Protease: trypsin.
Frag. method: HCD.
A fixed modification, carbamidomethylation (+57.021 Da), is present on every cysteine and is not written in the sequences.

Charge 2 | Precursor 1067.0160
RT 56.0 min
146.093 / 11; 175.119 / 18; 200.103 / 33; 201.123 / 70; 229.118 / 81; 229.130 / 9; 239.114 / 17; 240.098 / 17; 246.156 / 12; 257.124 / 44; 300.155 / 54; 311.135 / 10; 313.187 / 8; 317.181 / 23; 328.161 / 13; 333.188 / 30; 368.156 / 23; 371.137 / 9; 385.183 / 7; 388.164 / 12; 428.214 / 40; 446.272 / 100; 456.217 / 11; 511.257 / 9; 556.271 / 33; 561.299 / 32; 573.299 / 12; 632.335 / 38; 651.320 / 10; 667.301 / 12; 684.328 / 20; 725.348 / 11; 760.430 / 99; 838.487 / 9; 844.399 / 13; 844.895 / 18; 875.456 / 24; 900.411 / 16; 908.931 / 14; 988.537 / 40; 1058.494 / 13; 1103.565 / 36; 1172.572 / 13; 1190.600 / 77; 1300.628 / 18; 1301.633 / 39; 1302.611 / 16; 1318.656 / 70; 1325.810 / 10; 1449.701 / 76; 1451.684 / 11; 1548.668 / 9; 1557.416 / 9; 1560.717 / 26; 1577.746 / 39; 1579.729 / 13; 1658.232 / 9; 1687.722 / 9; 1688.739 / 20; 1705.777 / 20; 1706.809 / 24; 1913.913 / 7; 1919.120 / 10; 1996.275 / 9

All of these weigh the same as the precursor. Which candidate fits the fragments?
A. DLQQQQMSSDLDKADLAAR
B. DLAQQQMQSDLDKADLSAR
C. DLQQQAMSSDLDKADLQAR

Option B. For the b and y ions, the match counts are 4 for A, 20 for B and 7 for C.

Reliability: 99%
Peak assignments: {"175.119": "y_1", "200.103": "internal-AQ", "201.123": "a_2", "229.118": "b_2", "229.130": "y_2-NH3", "246.156": "y_2", "257.124": "internal-QQ", "300.155": "b_3", "313.187": "internal-LAQ", "328.161": "internal-AQQ", "333.188": "y_3", "385.183": "internal-QQQ", "388.164": "internal-QQM", "428.214": "b_4", "446.272": "y_4", "456.217": "internal-AQQQ", "556.271": "b_5", "561.299": "y_5", "632.335": "y_6", "651.320": "y_12-NH3++", "667.301": "b_6-NH3", "684.328": "b_6", "725.348": "y_13++", "760.430": "y_7", "844.895": "y_15-NH3++", "875.456": "y_8", "908.931": "y_16-NH3++", "988.537": "y_9", "1058.494": "prec-NH3++", "1103.565": "y_10", "1190.600": "y_11", "1301.633": "y_12-NH3", "1318.656": "y_12", "1449.701": "y_13", "1560.717": "y_14-NH3", "1577.746": "y_14"}